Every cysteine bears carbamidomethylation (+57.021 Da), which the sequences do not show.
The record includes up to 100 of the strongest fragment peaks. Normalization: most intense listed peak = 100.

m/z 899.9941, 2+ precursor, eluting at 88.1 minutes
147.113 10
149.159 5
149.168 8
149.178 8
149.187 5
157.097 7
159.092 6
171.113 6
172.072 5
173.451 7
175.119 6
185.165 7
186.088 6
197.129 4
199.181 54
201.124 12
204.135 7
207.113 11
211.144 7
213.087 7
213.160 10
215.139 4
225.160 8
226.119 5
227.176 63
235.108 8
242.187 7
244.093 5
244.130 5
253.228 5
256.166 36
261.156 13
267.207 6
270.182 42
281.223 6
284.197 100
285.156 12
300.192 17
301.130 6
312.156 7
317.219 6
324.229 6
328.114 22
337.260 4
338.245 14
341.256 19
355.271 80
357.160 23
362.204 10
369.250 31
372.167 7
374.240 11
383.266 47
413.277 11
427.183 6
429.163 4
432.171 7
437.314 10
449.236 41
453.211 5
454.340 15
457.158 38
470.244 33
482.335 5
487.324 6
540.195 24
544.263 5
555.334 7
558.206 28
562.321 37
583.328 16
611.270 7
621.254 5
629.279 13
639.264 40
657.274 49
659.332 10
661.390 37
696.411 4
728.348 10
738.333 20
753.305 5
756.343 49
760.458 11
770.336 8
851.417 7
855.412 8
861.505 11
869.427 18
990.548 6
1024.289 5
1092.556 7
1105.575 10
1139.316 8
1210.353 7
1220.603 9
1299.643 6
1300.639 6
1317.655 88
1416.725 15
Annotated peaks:
147.113 → y1
261.156 → y2
362.204 → y3
449.236 → y4
562.321 → y5
661.390 → y6
760.458 → y7
861.505 → y8
990.548 → y9
1105.575 → y10
1220.603 → y11
1317.655 → y12
659.332 → y12^2
1416.725 → y13
227.176 → b2
284.197 → b3
383.266 → b4
482.335 → b5
244.130 → y2-NH3
1299.643 → y12-H2O
1300.639 → y12-NH3
199.181 → a2
355.271 → a4
454.340 → a5
256.166 → int(GVV)
270.182 → int(LGV)
300.192 → int(TVV)
312.156 → int(VPD)
328.114 → int(PDD)
369.250 → int(LGVV)
413.277 → int(TVVI)
427.183 → int(VPDD)
457.158 → int(PDDE)
558.206 → int(PDDET)
657.274 → int(PDDETV)
Best hit: LLGVVPDDETVVISTNK, very strong, 99%
PTMs: none
Elemental formula: C79H135N19O28
Precursor error: +0.7 ppm
Bond coverage: 15 of 16
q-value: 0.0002
Source protein: Septum site-determining protein MinD (minD, D5RC51)
Residues: 199-215
Precursor neutral mass: 1797.974 Da
Residues the ladder does not order: none

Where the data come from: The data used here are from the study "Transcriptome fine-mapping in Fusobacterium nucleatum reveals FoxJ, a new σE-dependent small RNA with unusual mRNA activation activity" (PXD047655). The sample originates from Fusobacterium nucleatum subsp. nucleatum ATCC 23726. Recorded for this sample: strain: ATCC 23726; material: cells; genome: NZ_CP028109.1. Protein cleavage by trypsin. The instrument was Orbitrap Fusion, and the fragmentation method was HCD.